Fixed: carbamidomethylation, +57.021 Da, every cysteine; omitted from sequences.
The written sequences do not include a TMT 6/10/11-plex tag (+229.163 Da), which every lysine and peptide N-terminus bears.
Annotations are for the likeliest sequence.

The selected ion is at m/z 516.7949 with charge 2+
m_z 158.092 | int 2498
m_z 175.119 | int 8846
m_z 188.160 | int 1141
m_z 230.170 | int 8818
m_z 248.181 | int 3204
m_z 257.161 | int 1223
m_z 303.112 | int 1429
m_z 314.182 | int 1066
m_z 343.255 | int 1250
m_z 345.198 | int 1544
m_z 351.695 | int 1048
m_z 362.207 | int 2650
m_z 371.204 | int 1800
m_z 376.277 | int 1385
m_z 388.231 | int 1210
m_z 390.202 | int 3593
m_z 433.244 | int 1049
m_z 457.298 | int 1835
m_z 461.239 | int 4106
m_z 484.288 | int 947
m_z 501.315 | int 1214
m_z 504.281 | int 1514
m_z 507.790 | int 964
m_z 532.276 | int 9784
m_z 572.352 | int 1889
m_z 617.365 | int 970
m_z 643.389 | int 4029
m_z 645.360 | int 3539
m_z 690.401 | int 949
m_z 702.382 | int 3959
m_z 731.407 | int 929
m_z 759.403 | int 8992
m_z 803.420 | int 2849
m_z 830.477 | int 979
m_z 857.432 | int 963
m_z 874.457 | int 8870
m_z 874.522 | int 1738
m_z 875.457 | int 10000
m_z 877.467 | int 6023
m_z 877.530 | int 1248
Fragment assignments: 175.119 [y(1)] | 388.231 [y(4)] | 501.315 [y(5)] | 572.352 [y(6)] | 643.389 [y(7)] | 390.202 [b(1)] | 461.239 [b(2)] | 532.276 [b(3)] | 645.360 [b(4)] | 702.382 [b(5)] | 759.403 [b(6)] | 158.092 [y(1)-NH3] | 257.161 [y(2)-NH3] | 314.182 [y(3)-NH3] | 371.204 [y(4)-NH3] | 484.288 [y(5)-NH3] | 362.207 [a(1)] | 433.244 [a(2)] | 504.281 [a(3)] | 617.365 [a(4)] | 731.407 [a(6)] | 507.790 [precursor-H2O++] | 230.170 [cleaved tag]
Plausible peptides:
* CAALGGVR [high, 99%]
Mods: only the fixed ones
Elemental formula: C40[13C]4H78N13[15N]O12S
Monoisotopic mass: 1031.5749 Da
Mass error: +0.3 ppm
Bond coverage: 7 of 7
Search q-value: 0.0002
Protein's organism: Rattus norvegicus
Measured neutral mass: 1031.575 Da

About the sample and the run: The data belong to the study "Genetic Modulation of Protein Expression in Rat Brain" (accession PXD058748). Source organism: Rattus norvegicus. Sample conditions: material: whole brain. Proteins were digested with trypsin. Spectra were recorded on Orbitrap Fusion using HCD fragmentation.